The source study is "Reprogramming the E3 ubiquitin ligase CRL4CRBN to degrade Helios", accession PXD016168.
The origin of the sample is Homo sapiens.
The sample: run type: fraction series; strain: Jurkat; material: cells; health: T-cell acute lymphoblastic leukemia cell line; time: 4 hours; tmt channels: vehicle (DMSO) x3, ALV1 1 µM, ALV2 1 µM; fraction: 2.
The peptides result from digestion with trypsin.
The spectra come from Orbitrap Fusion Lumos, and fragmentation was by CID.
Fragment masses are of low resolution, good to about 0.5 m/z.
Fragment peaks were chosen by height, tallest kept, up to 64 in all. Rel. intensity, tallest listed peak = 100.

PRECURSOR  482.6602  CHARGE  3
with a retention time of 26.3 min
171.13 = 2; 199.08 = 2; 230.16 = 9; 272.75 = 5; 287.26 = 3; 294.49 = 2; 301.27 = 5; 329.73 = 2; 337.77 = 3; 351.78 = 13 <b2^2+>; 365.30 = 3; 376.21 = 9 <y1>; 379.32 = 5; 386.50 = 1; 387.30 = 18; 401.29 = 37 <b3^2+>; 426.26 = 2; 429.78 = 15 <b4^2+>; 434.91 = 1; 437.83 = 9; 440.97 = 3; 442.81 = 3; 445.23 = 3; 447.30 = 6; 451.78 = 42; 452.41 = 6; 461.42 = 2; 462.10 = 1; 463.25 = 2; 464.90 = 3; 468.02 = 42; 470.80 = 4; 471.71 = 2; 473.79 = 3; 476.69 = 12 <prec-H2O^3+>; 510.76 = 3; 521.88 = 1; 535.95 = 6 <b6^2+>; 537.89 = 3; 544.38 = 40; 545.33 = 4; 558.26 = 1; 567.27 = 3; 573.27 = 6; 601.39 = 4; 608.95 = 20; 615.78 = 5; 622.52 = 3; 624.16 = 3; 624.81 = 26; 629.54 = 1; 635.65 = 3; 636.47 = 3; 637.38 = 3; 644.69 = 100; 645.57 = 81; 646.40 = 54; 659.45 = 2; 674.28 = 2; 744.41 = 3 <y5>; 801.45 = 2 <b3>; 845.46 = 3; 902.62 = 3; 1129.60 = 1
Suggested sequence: [TMT6plex]-K[TMT6plex]DVGLVK[TMT6plex], 85%; none of these, 15%
PTMs: a TMT 6/10/11-plex tag on the N-terminus, a TMT 6/10/11-plex tag on K1 and a TMT 6/10/11-plex tag on K7
Elemental formula: C58[13C]12H123N12[15N]3O16
Calculated mass: 1444.9586 Da
Mass error: +0.1 ppm
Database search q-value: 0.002
Protein match: Zinc finger FYVE domain-containing protein 16 (ZFYVE16, Q7Z3T8)
Position in protein: 273-279
Measured neutral mass: 1444.959 Da
Termini: one end was not made by the enzyme
Order not fixed by the main ion series: K1-D2, L5-V6